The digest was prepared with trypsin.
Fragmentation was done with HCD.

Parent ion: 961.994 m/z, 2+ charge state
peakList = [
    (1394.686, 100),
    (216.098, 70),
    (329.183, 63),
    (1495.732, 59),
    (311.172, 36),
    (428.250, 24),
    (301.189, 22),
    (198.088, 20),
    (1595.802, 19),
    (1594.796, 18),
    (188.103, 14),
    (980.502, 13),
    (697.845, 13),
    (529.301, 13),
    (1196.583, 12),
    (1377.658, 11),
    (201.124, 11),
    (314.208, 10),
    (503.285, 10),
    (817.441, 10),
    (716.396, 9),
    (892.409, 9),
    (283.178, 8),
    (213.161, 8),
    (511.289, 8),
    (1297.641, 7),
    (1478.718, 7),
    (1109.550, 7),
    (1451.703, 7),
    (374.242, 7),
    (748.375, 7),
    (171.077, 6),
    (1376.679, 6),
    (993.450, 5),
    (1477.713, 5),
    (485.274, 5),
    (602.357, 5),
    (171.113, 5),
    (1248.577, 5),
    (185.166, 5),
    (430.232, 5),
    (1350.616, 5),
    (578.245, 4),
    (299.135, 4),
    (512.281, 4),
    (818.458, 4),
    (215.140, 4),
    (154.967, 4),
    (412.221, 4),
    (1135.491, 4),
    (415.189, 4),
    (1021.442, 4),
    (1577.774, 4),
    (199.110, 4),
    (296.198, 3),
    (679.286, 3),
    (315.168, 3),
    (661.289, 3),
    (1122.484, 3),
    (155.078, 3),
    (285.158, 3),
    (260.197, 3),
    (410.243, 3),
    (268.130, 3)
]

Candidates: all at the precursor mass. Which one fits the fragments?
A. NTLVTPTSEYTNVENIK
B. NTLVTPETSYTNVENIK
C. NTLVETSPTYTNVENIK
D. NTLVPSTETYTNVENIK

A (NTLVTPTSEYTNVENIK).

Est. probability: 99%
Ions assigned: internal TP-CO 171.11; internal LV-CO 185.17; a_2 188.10; b_2-H2O 198.09; internal TP 199.11; internal VT 201.12; internal LV 213.16; internal TL 215.14; b_2 216.10; y_2 260.20; internal TLV-H2O 296.20; a_3 301.19; b_3-H2O 311.17; internal TLV 314.21; internal TNV 315.17; b_3 329.18; y_3 374.24; b_4-H2O 410.24; b_4 428.25; y_4-H2O 485.27; y_4 503.29; b_5-H2O 511.29; b_5-NH3 512.28; b_5 529.30; internal PTSEY 578.25; y_5 602.36; y_12++ 697.85; y_6 716.40; y_13++ 748.38; y_7 817.44; y_8 980.50; y_9 1109.55; y_10 1196.58; y_11 1297.64; y_12-H2O 1376.68; y_12-NH3 1377.66; y_12 1394.69; y_13-H2O 1477.71; y_13-NH3 1478.72; y_13 1495.73; y_14-NH3 1577.77; y_14 1594.80; y_14 isotope 1595.80